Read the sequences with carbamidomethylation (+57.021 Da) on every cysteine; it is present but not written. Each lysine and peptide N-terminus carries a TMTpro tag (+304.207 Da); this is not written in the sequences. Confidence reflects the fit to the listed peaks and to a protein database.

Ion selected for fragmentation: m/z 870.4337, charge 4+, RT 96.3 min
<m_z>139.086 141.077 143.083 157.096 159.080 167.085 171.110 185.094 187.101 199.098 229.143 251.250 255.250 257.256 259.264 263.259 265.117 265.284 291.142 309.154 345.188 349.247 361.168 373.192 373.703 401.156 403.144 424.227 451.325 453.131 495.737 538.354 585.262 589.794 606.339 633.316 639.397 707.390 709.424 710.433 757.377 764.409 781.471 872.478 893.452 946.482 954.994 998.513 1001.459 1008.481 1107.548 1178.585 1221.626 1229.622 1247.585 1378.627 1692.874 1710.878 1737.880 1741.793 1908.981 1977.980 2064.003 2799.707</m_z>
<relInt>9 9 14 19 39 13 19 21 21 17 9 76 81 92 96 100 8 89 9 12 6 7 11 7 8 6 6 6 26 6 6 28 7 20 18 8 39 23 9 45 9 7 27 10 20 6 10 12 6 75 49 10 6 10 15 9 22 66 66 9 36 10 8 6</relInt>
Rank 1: EATTGEDVASMSSPTPSSSLSQDQAATSK [0.99]
Mods: only the fixed ones
Mass error: +4.1 ppm
Bonds covered: 15 of 28
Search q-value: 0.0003
Precursor neutral mass: 3477.706 Da
Marked peaks: 403.144 is int. TGED, 451.325 is y1+, 538.354 is y2+, 606.339 is b3+, 639.397 is y3+, 707.390 is b4+, 710.433 is y4+, 764.409 is b5+, 781.471 is y5+, 893.452 is b6+, 946.482 is y16-NH3++, 954.994 is y16++, 998.513 is y17++, 1008.481 is b7+, 1107.548 is b8+, 1178.585 is b9+, 1221.626 is y9-H2O+, 1692.874 is y14-H2O+, 1710.878 is y14+, 1908.981 is y16+, 1977.980 is y17-H2O+

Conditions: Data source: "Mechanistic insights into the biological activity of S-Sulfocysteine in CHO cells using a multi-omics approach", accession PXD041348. The sample was sourced from Cricetulus griseus. The sample: run type: fraction series; strain: CHO-K1 GS; material: cells; extract: tryptic peptides, high pH reversed-phase fraction; fraction: fraction 1. Cleaved with trypsin. Recorded on timsTOF Pro.